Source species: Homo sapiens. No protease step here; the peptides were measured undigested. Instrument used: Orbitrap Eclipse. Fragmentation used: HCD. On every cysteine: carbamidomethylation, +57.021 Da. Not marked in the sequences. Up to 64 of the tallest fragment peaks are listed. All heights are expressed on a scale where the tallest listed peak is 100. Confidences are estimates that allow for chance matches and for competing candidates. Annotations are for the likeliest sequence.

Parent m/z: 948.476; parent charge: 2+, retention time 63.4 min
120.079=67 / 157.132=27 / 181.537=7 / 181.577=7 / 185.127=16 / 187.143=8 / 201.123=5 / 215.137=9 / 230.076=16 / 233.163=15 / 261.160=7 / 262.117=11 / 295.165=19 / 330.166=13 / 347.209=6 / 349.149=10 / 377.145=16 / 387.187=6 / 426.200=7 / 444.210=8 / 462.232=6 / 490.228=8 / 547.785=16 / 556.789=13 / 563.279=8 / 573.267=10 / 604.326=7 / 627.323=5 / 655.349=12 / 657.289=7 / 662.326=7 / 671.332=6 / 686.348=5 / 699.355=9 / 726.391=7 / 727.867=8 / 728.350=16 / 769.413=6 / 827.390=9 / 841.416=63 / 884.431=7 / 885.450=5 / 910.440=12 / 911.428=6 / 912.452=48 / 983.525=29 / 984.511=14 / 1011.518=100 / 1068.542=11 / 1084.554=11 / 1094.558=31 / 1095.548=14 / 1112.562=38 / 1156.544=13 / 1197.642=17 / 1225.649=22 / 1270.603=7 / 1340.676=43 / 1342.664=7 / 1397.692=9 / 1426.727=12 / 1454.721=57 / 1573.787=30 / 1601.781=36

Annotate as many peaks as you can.
1011.518 [b10]; 120.079 [imm F]; 841.416 [b8]; 1454.721 [b15]; 912.452 [b9]; 1340.676 [b13]; 1112.562 [b11]; 1601.781 [b16]; 1094.558 [b11-H2O]; 1573.787 [a16]; 983.525 [a10]; 157.132 [a2]; 1225.649 [b12]; 295.165 [y2]; 547.785 [b11-H2O 2+]; 185.127 [b2]; 377.145 [int. DGGF]; 230.076 [int. DGG]; 233.163 [int. FI-CO]; 1095.548 [b11-NH3]; 984.511 [y9]; 556.789 [b11 2+]; 330.166 [int. TLD]; 655.349 [b6]; 1426.727 [a15]; 262.117 [int. GGF]; 215.137 [int. TL]; 699.355 [b14 2+]; 1397.692 [b14]; 727.867 [b15 2+]; 187.143 [int. TL-CO]; 726.391 [b7]; 604.326 [b12-H2O 2+]; 662.326 [b13-NH3 2+]; 261.160 [int. FI]; 387.187 [int. DAVT]; 201.123 [int. VT]

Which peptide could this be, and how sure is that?
AIAENRADAVTLDGGFIY
Est. probability: 0.98

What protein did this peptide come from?
Lactotransferrin (LTF, P02788), residues 67 to 84.

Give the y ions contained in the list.
y2 and y9.

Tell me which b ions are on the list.
b2, b6, b7, b8, b9, b10, b11, b12, b13, b14, b15 and b16.

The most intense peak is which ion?
The peak at m/z 1011.518 is assigned to b10, which represents the first 10 residues (AIAENRADAV), charge 1+.